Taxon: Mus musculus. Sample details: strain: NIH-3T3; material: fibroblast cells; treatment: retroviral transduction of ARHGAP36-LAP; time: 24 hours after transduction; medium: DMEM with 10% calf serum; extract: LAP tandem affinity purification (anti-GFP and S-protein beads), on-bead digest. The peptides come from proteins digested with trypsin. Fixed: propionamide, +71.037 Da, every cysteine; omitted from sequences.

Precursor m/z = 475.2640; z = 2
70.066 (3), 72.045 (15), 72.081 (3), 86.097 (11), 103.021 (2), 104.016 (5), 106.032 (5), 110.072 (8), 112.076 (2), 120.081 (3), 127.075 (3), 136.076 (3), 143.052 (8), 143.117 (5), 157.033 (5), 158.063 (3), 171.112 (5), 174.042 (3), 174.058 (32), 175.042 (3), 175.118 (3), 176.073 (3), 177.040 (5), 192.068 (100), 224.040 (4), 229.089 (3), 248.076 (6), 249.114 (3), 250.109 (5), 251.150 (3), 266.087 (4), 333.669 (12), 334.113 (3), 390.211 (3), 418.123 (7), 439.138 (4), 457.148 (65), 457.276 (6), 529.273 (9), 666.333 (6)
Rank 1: AVLHGEAPR - medium
Fragment assignments:
175.118,y1 +R
529.273,y5
666.333,y6 +H
333.669,y6++
390.211,y7++ +L
171.112,b2 +AV
143.117,a2
70.066,Imm-P
72.081,Imm-V
86.097,Imm-L/I
110.072,Imm-H